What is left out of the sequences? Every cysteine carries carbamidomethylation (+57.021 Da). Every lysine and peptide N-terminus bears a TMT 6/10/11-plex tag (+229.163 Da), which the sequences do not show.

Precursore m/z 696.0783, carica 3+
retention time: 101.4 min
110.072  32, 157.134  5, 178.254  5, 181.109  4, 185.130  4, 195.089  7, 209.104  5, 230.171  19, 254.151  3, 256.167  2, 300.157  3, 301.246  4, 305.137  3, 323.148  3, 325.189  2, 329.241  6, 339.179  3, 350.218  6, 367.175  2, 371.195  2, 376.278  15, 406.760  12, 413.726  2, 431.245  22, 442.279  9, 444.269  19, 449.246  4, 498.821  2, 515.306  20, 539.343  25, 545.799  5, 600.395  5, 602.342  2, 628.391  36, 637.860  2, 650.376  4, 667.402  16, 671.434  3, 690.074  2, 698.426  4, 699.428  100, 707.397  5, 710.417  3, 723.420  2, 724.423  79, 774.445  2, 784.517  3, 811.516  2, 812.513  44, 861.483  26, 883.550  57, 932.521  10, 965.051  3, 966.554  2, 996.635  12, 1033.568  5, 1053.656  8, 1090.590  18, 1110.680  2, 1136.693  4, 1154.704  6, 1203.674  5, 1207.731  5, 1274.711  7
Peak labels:
b5: 699.428
y4: 724.423
b7: 883.550
b6: 812.513
b4: 628.391
imm(H): 110.072
y5: 861.483
y2: 539.343
y5²⁺: 431.245
b3: 515.306
b2: 444.269
cleaved tag: 230.171
y8: 1090.590
y3: 667.402
y1: 376.278
b8: 996.635
y6: 932.521
b9: 1053.656
internal HG: 195.089
y10: 1274.711
b1: 329.241
b10: 1154.704
b11-H2O: 1207.731
internal AL-CO: 157.134
internal AH: 209.104
y9: 1203.674
a4: 600.395
y8²⁺: 545.799
y7: 1033.568
y4-NH3: 707.397
y3-NH3: 650.376
a1: 301.246
b10-H2O: 1136.693
internal AH-CO: 181.109
internal AL: 185.130
a5: 671.434
b13²⁺: 710.417
internal HGQ: 323.148
a6: 784.517
internal DAL: 300.157
prec-H2O³⁺: 690.074
internal DALA: 371.195
internal ALA: 256.167
internal GTAH: 367.175
b14²⁺: 774.445
y10²⁺: 637.860
y9²⁺: 602.342
Hits: {"VDALAIAIGTAHGQYK": 0.99}
Modifications: only the fixed ones
Elemental formula: C89[13C]8H158N22[15N]2O26
Monoisotopic mass: 2085.1988 Da
Error: +6.8 ppm
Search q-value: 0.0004
Protein: Fructose-1,6-bisphosphate aldolase, class II (Dhaf_4839, B8FZ82)
Position in protein: 169-184
Neutral mass: 2085.213 Da
Residues the ladder does not order: none

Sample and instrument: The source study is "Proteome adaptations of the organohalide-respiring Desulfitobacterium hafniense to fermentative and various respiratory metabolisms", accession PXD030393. The material is from Desulfitobacterium hafniense DCB-2. Sample details: strain: DCB-2; material: cells; extract: OFF-Gel peptide fraction; fraction: 09. The sample was digested using trypsin. Acquisition details: instrument Orbitrap Fusion Lumos, fragmentation HCD.